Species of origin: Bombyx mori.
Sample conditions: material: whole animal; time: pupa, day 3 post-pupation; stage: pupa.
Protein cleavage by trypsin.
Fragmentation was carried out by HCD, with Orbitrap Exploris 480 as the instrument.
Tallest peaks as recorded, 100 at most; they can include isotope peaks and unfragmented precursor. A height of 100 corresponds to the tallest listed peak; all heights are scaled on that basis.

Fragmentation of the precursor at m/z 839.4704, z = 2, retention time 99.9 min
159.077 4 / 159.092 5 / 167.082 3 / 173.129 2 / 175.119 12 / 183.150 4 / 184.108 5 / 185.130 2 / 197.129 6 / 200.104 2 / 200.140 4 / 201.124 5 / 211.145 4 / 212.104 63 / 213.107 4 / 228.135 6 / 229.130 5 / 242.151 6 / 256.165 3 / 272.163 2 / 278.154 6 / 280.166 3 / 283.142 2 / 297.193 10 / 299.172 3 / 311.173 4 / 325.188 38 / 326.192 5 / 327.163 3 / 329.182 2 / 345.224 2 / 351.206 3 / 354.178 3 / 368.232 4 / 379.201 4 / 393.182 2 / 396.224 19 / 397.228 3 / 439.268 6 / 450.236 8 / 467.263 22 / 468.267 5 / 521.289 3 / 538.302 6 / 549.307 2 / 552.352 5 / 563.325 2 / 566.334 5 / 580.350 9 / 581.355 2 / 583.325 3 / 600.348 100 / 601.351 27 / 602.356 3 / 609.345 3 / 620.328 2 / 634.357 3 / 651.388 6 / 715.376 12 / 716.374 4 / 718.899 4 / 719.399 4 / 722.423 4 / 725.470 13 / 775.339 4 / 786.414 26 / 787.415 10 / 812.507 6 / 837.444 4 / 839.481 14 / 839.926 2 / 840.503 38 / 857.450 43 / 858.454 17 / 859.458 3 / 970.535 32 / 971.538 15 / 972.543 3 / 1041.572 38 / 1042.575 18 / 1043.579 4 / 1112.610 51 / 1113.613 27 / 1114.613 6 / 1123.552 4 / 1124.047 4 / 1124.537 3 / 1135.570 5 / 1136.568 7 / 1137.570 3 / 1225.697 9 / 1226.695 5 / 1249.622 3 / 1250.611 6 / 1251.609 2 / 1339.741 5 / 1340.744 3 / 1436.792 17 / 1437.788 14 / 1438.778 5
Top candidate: AAVPNIAALAADPSAAVR
Probability correct: 0.99
Monoisotopic mass: 1676.9210 Da
Mass error: +3.1 ppm
Intensity explained: 76%
Bond coverage: 12 of 17
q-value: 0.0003
Neutral mass: 1676.926 Da
Identified fragments:
m/z 159.077: int. SA
m/z 175.119: y1
m/z 184.108: int. PN-CO
m/z 185.130: int. IA
m/z 197.129: int. VP
m/z 200.140: int. NI-CO
m/z 212.104: int. PN
m/z 213.107: int. PN isotope
m/z 228.135: int. NI
m/z 242.151: b3
m/z 256.165: int. IAA
m/z 299.172: int. NIA
m/z 311.173: int. VPN
m/z 325.188: int. PNI
m/z 326.192: int. PNI isotope
m/z 329.182: int. SAAV
m/z 345.224: y3
m/z 396.224: int. PNIA
m/z 397.228: int. PNIA isotope
m/z 467.263: int. PNIAA
m/z 468.267: int. PNIAA isotope
m/z 521.289: y11^2+
m/z 549.307: b6-NH3
m/z 566.334: b6
m/z 580.350: int. PNIAAL
m/z 581.355: int. PNIAAL isotope
m/z 583.325: y6-NH3
m/z 600.348: y6
m/z 601.351: y6 isotope
m/z 602.356: y6 2nd isotope
m/z 715.376: y7
m/z 716.374: y7 isotope
m/z 718.899: y15^2+
m/z 719.399: y15^2+ isotope
m/z 786.414: y8
m/z 787.415: y8 isotope
m/z 857.450: y9
m/z 858.454: y9 isotope
m/z 859.458: y9 2nd isotope
m/z 970.535: y10
m/z 971.538: y10 isotope
m/z 972.543: y10 2nd isotope
m/z 1041.572: y11
m/z 1042.575: y11 isotope
m/z 1043.579: y11 2nd isotope
m/z 1112.610: y12
m/z 1113.613: y12 isotope
m/z 1114.613: y12 2nd isotope
m/z 1225.697: y13
m/z 1226.695: y13 isotope
m/z 1339.741: y14
m/z 1340.744: y14 isotope
m/z 1436.792: y15
m/z 1437.788: y15 isotope